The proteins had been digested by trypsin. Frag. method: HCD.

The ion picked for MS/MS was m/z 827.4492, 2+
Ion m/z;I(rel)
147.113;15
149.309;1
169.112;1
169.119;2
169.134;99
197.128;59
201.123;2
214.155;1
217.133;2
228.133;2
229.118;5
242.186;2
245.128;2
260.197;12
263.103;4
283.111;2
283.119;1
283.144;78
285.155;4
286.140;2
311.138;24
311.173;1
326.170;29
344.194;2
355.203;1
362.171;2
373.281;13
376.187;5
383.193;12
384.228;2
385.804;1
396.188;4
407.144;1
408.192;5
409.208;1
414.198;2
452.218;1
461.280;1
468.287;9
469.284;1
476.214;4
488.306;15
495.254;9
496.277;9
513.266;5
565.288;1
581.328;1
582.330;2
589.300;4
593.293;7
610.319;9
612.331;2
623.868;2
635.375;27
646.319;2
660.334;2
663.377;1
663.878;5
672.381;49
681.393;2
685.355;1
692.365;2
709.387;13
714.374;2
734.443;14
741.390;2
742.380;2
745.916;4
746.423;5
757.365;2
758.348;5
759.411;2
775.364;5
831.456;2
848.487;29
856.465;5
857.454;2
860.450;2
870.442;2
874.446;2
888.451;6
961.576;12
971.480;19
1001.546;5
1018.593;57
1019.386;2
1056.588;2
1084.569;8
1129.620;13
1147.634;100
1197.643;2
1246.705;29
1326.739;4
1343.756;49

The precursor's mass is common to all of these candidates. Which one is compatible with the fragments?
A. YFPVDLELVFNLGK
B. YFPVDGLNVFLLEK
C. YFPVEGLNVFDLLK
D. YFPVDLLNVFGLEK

C. b and y ions matched: 8 for A, 9 for B, 16 for C and 8 for D.

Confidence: firm
Labelled peaks: 1147.634 y10 | 169.134 internal PV-28 | 283.144 a2 | 197.128 internal PV | 1018.593 y9 | 1343.756 y12 | 672.381 y12^2 | 848.487 y7 | 1246.705 y11 | 326.170 internal PVE | 635.375 y5 | 311.138 b2 | 488.306 y4 | 147.113 y1 | 734.443 y6 | 1129.620 y10-18 | 373.281 y3 | 383.193 internal PVEG | 961.576 y8 | 260.197 y2 | 610.319 internal PVEGLN | 496.277 internal PVEGL | 229.118 internal VE | 376.187 internal FDL | 408.192 b3 | 746.423 y13^2 13C | 285.155 internal GLN | 745.916 y13^2 | 263.103 internal FD | 1326.739 y12-17 | 476.214 internal NVFD | 414.198 internal EGLN | 245.128 internal FP | 831.456 y7-17 | 217.133 internal FP-28 | 362.171 internal VFD | 242.186 y2-18 | 286.140 internal VEG | 201.123 internal VE-28 | 344.194 internal FPV | 228.133 internal LN | 663.377 y12-18^2